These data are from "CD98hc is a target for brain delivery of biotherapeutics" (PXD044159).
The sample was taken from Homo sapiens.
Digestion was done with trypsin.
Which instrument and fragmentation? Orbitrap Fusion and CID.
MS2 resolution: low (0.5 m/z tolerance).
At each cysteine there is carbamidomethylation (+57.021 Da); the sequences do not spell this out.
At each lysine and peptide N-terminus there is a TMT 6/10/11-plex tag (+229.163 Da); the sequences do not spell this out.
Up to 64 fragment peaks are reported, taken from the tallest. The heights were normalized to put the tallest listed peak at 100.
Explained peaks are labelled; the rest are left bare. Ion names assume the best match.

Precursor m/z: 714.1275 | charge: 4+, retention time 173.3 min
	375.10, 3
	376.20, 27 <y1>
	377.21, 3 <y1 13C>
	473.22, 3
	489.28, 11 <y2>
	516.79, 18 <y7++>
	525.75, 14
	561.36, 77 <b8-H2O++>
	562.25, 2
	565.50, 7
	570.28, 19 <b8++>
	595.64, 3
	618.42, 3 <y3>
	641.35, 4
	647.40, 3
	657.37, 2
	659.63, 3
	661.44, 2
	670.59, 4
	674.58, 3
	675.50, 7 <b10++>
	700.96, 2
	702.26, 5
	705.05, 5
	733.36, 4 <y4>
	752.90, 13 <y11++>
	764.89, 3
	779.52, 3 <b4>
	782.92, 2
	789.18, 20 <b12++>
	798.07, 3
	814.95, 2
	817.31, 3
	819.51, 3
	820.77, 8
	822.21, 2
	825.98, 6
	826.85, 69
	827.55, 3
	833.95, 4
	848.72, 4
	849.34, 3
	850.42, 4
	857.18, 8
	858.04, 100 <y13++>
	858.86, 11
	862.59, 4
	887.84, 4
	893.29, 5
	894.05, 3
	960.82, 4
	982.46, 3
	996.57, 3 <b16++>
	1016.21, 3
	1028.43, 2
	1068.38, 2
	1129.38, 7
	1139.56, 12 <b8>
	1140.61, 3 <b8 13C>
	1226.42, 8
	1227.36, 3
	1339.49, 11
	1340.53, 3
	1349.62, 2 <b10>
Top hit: SYWLSTTAPLPMM(+15.99)PVAEDEIK [65%] or SYWLSTTAPLPM(+15.99)MPVAEDEIK [20%] or SYWLSTTAPLP(+15.99)MMPVAEDEIK [10%]
Protein: Collagen alpha-2(IV) chain (COL4A2, P08572)
Organism: Homo sapiens
Neutral mass: 2852.481 Da